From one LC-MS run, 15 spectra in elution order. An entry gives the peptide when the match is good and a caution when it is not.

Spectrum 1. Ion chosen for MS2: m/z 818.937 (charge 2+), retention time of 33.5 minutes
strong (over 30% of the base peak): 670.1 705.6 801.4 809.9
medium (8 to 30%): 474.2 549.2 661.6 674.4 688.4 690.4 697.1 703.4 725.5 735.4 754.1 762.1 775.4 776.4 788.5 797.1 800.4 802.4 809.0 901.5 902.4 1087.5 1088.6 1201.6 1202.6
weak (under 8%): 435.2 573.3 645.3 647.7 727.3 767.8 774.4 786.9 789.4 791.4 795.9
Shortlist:
1. ILAHNGELNTVQGNR picked at isotope +1: secure, 99%
Source protein: Glutamate synthase large subunit (BAE27_14585, A0A1E7YJ78)
Order not shown by the fragments: G6-E7, Q12-R15
What each peak is: 670.1 -> y12 2+ | 705.6 -> y13 2+ | 1201.6 -> y11 | 1087.5 -> y10 | 788.5 -> y7 | 901.5 -> y8 | 1202.6 -> y11 13C | 735.4 -> b7 | 1088.6 -> y10 13C | 762.1 -> y14 2+ | 674.4 -> y6 | 474.2 -> y4 | 549.2 -> b5 | 902.4 -> y8 13C | 789.4 -> y7 13C | 573.3 -> y5 | 435.2 -> b4

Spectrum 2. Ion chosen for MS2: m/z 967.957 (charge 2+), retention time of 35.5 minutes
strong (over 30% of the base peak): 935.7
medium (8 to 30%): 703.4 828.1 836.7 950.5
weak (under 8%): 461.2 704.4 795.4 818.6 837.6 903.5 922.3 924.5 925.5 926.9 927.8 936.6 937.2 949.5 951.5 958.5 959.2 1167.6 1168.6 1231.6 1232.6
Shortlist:
1. M(+15.99)DQLPTREEDIEQASR picked at isotope +1: probable, 90%
Source protein: Transcriptional regulator (BAE27_14435, A0A1E7YT98)
Order not shown by the fragments: M1-D2, Q3-D10, I11-E12, Q13-R16
What each peak is: 836.7 -> y14 2+ | 703.4 -> y6 | 1231.6 -> b10 | 704.4 -> y6 13C | 958.5 -> p-H2O 2+ | 461.2 -> y4

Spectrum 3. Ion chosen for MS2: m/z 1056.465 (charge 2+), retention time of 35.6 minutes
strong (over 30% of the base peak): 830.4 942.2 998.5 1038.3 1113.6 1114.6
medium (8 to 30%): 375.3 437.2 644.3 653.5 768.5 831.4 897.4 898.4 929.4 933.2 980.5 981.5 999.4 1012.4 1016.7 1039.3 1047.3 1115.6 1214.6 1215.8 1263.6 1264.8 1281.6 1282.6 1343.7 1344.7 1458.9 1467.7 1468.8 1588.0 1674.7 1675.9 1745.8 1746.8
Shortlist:
1. DLHASEDETPSVGEGPDAER picked at isotope +1: secure, 99%
Source protein: Uncharacterized protein (BAE27_11745, A0A1E7YKJ9)
Order not shown by the fragments: D1-L2, S5-E6, G13-E14, G15-D17, A18-R20
What each peak is: 1113.6 -> y11 | 998.5 -> b9 | 942.2 -> y18 2+ | 830.4 -> y8 | 1114.6 -> y11 13C | 999.4 -> b9 13C | 1214.6 -> y12 | 644.3 -> y6 | 897.4 -> b8 | 980.5 -> b9-H2O | 1343.7 -> y13 | 1674.7 -> y16 | 768.5 -> b7 | 1281.6 -> b12 | 831.4 -> y8 13C | 1675.9 -> y16 13C | 1458.9 -> y14 | 1745.8 -> y17 | 1263.6 -> b12-H2O | 1746.8 -> y17 13C | 1467.7 -> b14 | 1047.3 -> p-H2O 2+ | 1215.8 -> y12 13C | 981.5 -> b9-H2O 13C | 1344.7 -> y13 13C | 437.2 -> b4 | 1264.8 -> b12-H2O 13C | 929.4 -> y9 | 1468.8 -> b14 13C | 1282.6 -> b12 13C | 375.3 -> y3 | 898.4 -> b8 13C | 653.5 -> b6 | 1016.7 -> y10

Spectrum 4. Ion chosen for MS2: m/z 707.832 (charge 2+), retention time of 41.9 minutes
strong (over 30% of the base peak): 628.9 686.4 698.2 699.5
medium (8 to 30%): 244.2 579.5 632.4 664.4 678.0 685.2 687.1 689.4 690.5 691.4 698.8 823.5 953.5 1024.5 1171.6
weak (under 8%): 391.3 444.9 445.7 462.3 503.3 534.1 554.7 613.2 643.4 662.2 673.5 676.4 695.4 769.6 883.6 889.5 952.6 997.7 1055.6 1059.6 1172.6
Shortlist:
1. (+43.01)-DMQNNHGIAFPK: favoured, 75%
What each peak is: 628.9 -> y11 2+ | 1171.6 -> b10 | 698.8 -> p-H2O 2+ | 823.5 -> b7-NH3 | 1024.5 -> b9 | 244.2 -> y2 | 953.5 -> b8 | 632.4 -> y6 | 997.7 -> y9 | 462.3 -> y4 | 391.3 -> y3 | 769.6 -> y7 | 883.6 -> y8 | 1172.6 -> b10 13C

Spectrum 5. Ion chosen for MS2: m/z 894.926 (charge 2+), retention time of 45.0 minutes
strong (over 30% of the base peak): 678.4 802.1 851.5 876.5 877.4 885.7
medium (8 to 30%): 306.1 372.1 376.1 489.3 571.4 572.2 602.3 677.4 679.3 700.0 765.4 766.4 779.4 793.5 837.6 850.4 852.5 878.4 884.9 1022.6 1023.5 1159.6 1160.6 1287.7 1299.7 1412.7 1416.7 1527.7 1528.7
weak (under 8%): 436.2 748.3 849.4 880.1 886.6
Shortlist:
1. NAWEQHEQYLIDGGK picked at isotope +1: secure, 99%
Order not shown by the fragments: E7-Q8, G13-K15
What each peak is: 877.4 -> b7-H2O | 885.7 -> p-H2O 2+ | 876.5 -> y8-NH3 | 802.1 -> y13 2+ | 1159.6 -> y10 | 1022.6 -> y9 | 1527.7 -> b12 | 1023.5 -> b8 | 765.4 -> y7 | 571.4 -> y10-H2O 2+ | 1299.7 -> b10 | 837.6 -> y14 2+ | 602.3 -> y6 | 1412.7 -> b11 | 1287.7 -> y11 | 1528.7 -> b12 13C | 376.1 -> y4 | 700.0 -> y12-H2O 2+ | 766.4 -> b6 | 1160.6 -> y10 13C | 489.3 -> y5 | 372.1 -> b3 | 1416.7 -> y12 | 748.3 -> b6-H2O

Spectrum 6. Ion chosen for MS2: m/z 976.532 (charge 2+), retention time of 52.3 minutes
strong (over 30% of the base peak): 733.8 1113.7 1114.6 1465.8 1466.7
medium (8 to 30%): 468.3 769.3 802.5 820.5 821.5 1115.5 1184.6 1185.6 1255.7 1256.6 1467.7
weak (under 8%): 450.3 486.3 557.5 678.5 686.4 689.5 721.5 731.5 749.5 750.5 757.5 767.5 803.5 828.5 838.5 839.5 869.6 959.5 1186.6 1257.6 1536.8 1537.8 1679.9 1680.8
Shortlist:
1. TLTVAPIAAPGMAAGSQAAPR picked at isotope +1: secure, 99%
Source protein: Uncharacterized protein (BAE27_11745, A0A1E7YKJ9)
Order not shown by the fragments: T1-V4, P6-I7, P10-G11, G15-Q17, P20-R21
What each peak is: 1113.7 -> y12 | 1114.6 -> y12 13C | 733.8 -> y16 2+ | 1465.8 -> y16 | 1466.7 -> y16 13C | 1184.6 -> y13 | 769.3 -> y17 2+ | 820.5 -> b9-H2O | 1255.7 -> y14 | 1185.6 -> y13 13C | 1256.6 -> y14 13C | 468.3 -> b5-H2O | 821.5 -> b9-H2O 13C | 838.5 -> b9 | 749.5 -> b8-H2O | 686.4 -> y7 | 828.5 -> y9 | 1536.8 -> y17 | 1537.8 -> b17 | 486.3 -> b5 | 757.5 -> y8 | 839.5 -> b9 13C | 959.5 -> y10 | 750.5 -> b8-H2O 13C | 1679.9 -> b19 | 767.5 -> b8 | 678.5 -> b7-H2O | 557.5 -> y12 2+

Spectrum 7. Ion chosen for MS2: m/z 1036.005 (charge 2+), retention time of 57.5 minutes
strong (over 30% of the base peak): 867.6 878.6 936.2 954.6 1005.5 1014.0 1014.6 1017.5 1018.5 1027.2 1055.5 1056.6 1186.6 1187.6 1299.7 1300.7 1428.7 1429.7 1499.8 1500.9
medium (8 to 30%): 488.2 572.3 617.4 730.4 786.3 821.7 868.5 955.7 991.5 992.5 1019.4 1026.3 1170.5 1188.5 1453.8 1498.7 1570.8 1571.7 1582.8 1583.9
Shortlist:
1. AQDNAAAELMTSHLEALER picked at isotope +1: probable, 95%
Source protein: Chemotaxis protein (BAE27_04895, A0A1E7YVW1)
Order not shown by the fragments: A1-Q2, A16-R19
What each peak is: 1186.6 -> y10 | 1299.7 -> y11 | 1055.5 -> y9 | 1187.6 -> y10 13C | 867.6 -> y7 | 1428.7 -> y12 | 1300.7 -> y11 13C | 1499.8 -> y13 | 954.6 -> y8 | 936.2 -> y17 2+ | 878.6 -> y16 2+ | 1500.9 -> y13 13C | 1056.6 -> y9 13C | 1429.7 -> y12 13C | 730.4 -> y6 | 1570.8 -> y14 | 955.7 -> y8 13C | 617.4 -> y5 | 488.2 -> y4 | 868.5 -> y7 13C | 786.3 -> y14 2+ | 1571.7 -> y14 13C | 1582.8 -> b15 | 821.7 -> y15 2+ | 1583.9 -> b15 13C | 1453.8 -> b14 | 1026.3 -> p-H2O 2+

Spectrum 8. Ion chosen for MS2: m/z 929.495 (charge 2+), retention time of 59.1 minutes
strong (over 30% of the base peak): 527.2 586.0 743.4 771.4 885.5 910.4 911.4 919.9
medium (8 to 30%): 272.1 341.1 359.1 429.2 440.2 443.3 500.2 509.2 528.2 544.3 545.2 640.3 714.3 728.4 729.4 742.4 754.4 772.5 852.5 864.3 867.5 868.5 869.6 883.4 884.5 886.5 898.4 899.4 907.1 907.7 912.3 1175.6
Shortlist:
1. LAEVASDGLDLLDRVN(+0.98)R picked at isotope +1: uncertain, 50%
2. LAEVASDGLDLLDRVNR picked at isotope +2: outside chance, 20%
The 1 Da shift has two readings: isotope or deamidation.
What each peak is (first sequence): 919.9 -> p-H2O 2+ | 743.4 -> b8 | 527.2 -> y4-H2O | 272.1 -> y2-H2O | 528.2 -> y4-H2O 13C

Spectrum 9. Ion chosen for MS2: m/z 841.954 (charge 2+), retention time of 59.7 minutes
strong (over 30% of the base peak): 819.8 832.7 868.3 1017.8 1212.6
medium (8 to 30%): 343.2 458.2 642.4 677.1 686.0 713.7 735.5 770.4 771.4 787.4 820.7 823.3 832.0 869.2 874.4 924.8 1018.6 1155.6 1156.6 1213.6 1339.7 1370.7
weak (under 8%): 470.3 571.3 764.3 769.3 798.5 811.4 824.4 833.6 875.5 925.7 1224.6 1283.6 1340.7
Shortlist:
1. VLVSAGPTWEALDPAR picked at isotope +1: secure, 99%
Source protein: Coenzyme A biosynthesis bifunctional protein CoaBC (coaBC, A0A1E7YNX1)
Order not shown by the fragments: V1-L2, P7-W9, P14-R16
What each peak is: 832.7 -> p-H2O 2+ | 1212.6 -> y11 | 1155.6 -> y10 | 735.5 -> y14 2+ | 1213.6 -> y11 13C | 686.0 -> y13 2+ | 771.4 -> y7 | 343.2 -> y3 | 1339.7 -> b13 | 458.2 -> y4 | 1156.6 -> y10 13C | 642.4 -> y6 | 1370.7 -> y13 | 1224.6 -> b12 | 571.3 -> y5 | 470.3 -> b5 | 1283.6 -> y12 | 1340.7 -> b13 13C

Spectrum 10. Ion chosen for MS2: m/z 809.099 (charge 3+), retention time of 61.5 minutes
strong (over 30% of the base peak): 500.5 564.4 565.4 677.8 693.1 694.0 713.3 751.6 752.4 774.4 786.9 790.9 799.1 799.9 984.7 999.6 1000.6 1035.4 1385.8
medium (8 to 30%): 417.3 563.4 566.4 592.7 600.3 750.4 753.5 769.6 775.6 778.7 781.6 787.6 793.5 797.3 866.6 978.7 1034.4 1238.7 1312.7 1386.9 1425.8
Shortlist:
1. GNAIIDMGRAEAILPKEEMIPR picked at isotope +1: favoured, 75%
What each peak is: 999.6 -> y8 | 713.3 -> b14 2+ or y12 2+ | 1035.4 -> y18 2+ | 500.5 -> b10 2+ or y8 2+ | 1000.6 -> y8 13C | 774.4 -> y6 | 1425.8 -> y12 or b14 | 978.7 -> y17 2+ | 1312.7 -> b13 | 600.3 -> b12 2+

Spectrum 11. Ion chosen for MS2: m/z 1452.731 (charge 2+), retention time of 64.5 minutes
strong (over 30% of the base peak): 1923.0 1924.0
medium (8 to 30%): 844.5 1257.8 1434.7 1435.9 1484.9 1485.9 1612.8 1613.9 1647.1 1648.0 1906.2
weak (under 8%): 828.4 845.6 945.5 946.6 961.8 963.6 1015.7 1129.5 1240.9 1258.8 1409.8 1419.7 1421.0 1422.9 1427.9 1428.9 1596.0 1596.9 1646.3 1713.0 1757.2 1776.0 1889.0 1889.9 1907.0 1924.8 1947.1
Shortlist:
1. VGYSTTVSWPNVQGGIGANGNPGMVEALK picked at isotope +1: probable, 85%
Source protein: Phosphate-binding protein PstS (BAE27_10160, A0A1E7YL86)
Order not shown by the fragments: V1-W9, P10-V12, G15-I16, G17-A18, G20-N21, P22-K29
What each peak is: 1924.0 -> y20 13C | 1923.0 -> y20 | 1484.9 -> y16 | 1257.8 -> y13 | 844.5 -> y8 | 1612.8 -> y17 | 1906.2 -> y20-NH3 | 1647.1 -> b16 | 1485.9 -> y16 13C | 1648.0 -> b16 13C | 1613.9 -> y17 13C | 1258.8 -> y13 13C | 1015.7 -> y10 | 963.6 -> b9-H2O | 1907.0 -> y20-NH3 13C | 1427.9 -> y15 | 1129.5 -> y11 | 1419.7 -> b13 | 1889.9 -> b19 13C | 1889.0 -> b19 | 1409.8 -> y15-H2O | 1428.9 -> y15 13C | 845.6 -> y8 13C

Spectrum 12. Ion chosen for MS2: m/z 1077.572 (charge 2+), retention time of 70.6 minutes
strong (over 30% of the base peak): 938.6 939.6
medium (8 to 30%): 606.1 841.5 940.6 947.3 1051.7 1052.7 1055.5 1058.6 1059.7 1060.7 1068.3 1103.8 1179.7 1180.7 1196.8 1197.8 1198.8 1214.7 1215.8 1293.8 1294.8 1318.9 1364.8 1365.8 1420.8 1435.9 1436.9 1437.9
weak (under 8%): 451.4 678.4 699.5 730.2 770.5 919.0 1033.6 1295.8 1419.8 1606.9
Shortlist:
1. FLQGTGIAANQLPYNLFER picked at isotope +2: favoured, 70%
2. FLQGTGIAAN(+0.98)QLPYNLFER picked at isotope +1: outside chance, 25%
The 1 Da shift has two readings: isotope or deamidation.
Source protein: General stress protein (BAE27_04910, A0A1E7YVP4)
What each peak is (first sequence): 938.6 -> y7 | 939.6 -> y7 13C | 1051.7 -> y8 | 1294.8 -> b13-NH3 | 1197.8 -> b12-NH3 | 1214.7 -> b12 | 1052.7 -> y8 13C | 1435.9 -> y12 | 1215.8 -> b12 13C | 1293.8 -> y10 | 1179.7 -> y9 | 1364.8 -> y11 | 1196.8 -> b12-H2O | 1180.7 -> y9 13C | 1198.8 -> b12-NH3 13C | 841.5 -> y6 | 699.5 -> b7-H2O | 1033.6 -> y8-H2O | 451.4 -> y3 | 678.4 -> y5 | 770.5 -> b8-H2O | 1295.8 -> b13-NH3 13C

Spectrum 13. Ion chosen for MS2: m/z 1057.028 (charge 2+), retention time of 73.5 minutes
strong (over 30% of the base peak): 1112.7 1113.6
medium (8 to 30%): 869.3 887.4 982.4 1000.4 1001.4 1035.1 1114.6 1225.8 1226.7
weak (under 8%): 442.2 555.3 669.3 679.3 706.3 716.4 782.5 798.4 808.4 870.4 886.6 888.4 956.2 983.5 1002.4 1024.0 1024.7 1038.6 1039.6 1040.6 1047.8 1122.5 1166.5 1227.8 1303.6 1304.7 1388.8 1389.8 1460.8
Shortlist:
1. SDFGMDAYLPEGLSNAIAIK picked at isotope +1: probable, 90%
Source protein: Lipid/polyisoprenoid-binding YceI-like domain-containing protein (BAE27_12150, A0A1E7YTI2)
Order not shown by the fragments: S1-A7, P10-E11, G12-L13, S14-K20
What each peak is: 1112.7 -> y11 | 1113.6 -> y11 13C | 1225.8 -> y12 | 1000.4 -> b9 | 1226.7 -> y12 13C | 887.4 -> b8 | 982.4 -> b9-H2O | 869.3 -> b8-H2O | 1388.8 -> y13 | 888.4 -> b8 13C | 1389.8 -> y13 13C | 983.5 -> b9-H2O 13C | 886.6 -> y9 | 1047.8 -> p-H2O 2+ | 706.3 -> b7-H2O | 716.4 -> y7

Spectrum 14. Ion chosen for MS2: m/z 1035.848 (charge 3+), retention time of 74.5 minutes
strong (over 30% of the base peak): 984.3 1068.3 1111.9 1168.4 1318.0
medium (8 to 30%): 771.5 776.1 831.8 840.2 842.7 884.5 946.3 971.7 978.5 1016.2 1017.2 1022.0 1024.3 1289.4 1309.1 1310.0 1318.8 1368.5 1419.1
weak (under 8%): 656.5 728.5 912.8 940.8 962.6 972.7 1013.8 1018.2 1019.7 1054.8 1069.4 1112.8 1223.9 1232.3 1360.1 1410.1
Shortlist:
1. (+43.01)-LITTGNQLSPDMIQPDHFPDWGPNIQK: probable, 85%
Source protein: Heterodisulfide reductase subunit C (BAE27_00990, A0A1E7YQU1)
Order not shown by the fragments: D11-I13, P15-F18, P19-D20, G22-K27
What each peak is: 1068.3 -> y18 2+ | 1111.9 -> y19 2+ | 1168.4 -> y20 2+ | 1318.0 -> y23 2+ | 984.3 -> y26 3+ | 776.1 -> y13 2+ | 946.3 -> y25 3+ | 1289.4 -> y22 2+ | 884.5 -> b8 or b16 2+ | 1419.1 -> y25 2+ | 771.5 -> b7 | 1368.5 -> y24 2+ | 840.2 -> y14 2+ | 971.7 -> b9 | 842.7 -> y7 | 1019.7 -> y17 2+ | 972.7 -> b9 13C | 912.8 -> y24 3+ | 1054.8 -> y9 | 1232.3 -> y21 2+ | 656.5 -> y6

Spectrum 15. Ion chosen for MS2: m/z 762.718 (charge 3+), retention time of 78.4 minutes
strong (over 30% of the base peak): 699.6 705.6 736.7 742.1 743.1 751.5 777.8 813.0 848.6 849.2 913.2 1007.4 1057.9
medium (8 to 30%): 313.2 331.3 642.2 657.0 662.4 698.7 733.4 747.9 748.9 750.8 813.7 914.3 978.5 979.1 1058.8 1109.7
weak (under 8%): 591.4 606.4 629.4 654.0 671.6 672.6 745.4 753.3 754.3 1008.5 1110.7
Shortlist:
1. (+43.01)-ETGMEAAASLADLVQHLPHPR: favoured, 80%
What each peak is: 1057.9 -> y20 2+ | 913.2 -> y17 2+ | 705.6 -> y20 3+ | 777.8 -> y14 2+ | 848.6 -> y16 2+ | 742.1 -> y13 2+ | 1007.4 -> y19 2+ | 813.0 -> y15 2+ | 642.2 -> y11 2+ | 978.5 -> y18 2+ | 733.4 -> b7 | 313.2 -> b3-H2O | 698.7 -> y12 2+ | 662.4 -> b6 | 331.3 -> b3 | 606.4 -> y10 2+ | 591.4 -> b5

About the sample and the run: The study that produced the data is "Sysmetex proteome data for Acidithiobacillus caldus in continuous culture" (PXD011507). Species of origin: Acidithiobacillus caldus. Acetone-precipitated proteins dissolved in urea/thiourea, reduced with DTT, alkylated with iodoacetamide, digested with LysC then trypsin, desalted on STAGE tips; nano-LC with a 180 min gradient, Orbitrap MS/MS, positive mode, data-dependent acquisition. Recorded for this sample: strain: DSM 8584; genome: GCF_000175575.2; setting: axenic continuous culture, 38 °C; medium: Mackintosh basal salt medium with 5 mM potassium tetrathionate, pH 2.0. Protein cleavage by trypsin. Instrument = LTQ Orbitrap Elite; fragmentation = CID. Fragment tolerance: 0.5 m/z.